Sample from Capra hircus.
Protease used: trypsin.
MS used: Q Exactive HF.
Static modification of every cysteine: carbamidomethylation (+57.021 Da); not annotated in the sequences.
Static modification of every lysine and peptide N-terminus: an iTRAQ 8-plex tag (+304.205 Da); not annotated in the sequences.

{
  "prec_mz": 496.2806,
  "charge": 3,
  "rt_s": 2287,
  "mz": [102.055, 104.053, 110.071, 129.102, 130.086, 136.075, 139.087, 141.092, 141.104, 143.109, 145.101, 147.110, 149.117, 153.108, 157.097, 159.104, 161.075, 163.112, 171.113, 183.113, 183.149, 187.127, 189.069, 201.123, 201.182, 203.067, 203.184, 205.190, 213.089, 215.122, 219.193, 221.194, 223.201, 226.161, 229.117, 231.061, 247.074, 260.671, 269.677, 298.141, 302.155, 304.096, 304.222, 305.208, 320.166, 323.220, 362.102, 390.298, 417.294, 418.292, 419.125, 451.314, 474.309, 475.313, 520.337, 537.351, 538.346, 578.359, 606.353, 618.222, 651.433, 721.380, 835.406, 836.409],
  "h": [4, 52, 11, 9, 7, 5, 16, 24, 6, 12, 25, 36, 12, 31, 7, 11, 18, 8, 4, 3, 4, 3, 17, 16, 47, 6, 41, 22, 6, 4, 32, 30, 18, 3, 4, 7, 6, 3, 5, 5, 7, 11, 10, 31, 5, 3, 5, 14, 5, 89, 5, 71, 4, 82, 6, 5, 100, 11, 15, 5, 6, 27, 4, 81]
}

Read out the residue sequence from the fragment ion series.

The precursor appears at m/z 496.2806 with charge 3+; its neutral mass is 1485.820 Da.

y ions: C-terminus first, starting mass water plus a proton (19.018):
y1 451.314: +432.296 = K(+304.21)
y2 538.346: +87.032 = S
y3 651.433: +113.087 = L/I
Beyond the last y ion, up to the whole peptide (MH+): 835.39 = an unassigned stretch

b ions: N-terminus first, starting mass one proton (1.007):
b1 418.292: +417.285 = L/I with the terminal +304.21
b2 475.313: +57.021 = G
b3 606.353: +131.040 = M
b4 721.380: +115.027 = D
b5 836.409: +115.029 = D
The last b ion falls 632.41 short of MH+ minus water, which corresponds to an unassigned stretch

It matches LGMDDLSK, which is 1485.832 Da by calculation. The steps do not tell L from I, so the letters chosen there are not shown by the ladders.

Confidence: near certain, 99%
Interpreted peaks: 451.314 = y1 +K; 226.161 = y1++; 538.346 = y2 +S; 269.677 = y2++; 651.433 = y3 +L; 418.292 = b1 +L; 475.313 = b2 +G; 606.353 = b3 +M; 721.380 = b4 +D; 836.409 = b5 +D; 520.337 = y2-H2O; 260.671 = y2-H2O++; 390.298 = a1; 578.359 = a3; 161.075 = internal GM-CO; 183.113 = internal LS-H2O; 189.069 = internal GM; 201.123 = internal LS; 229.117 = internal DL; 231.061 = internal DD; 247.074 = internal MD; 304.096 = internal GMD; 104.053 = immonium M; 305.208 = cleaved tag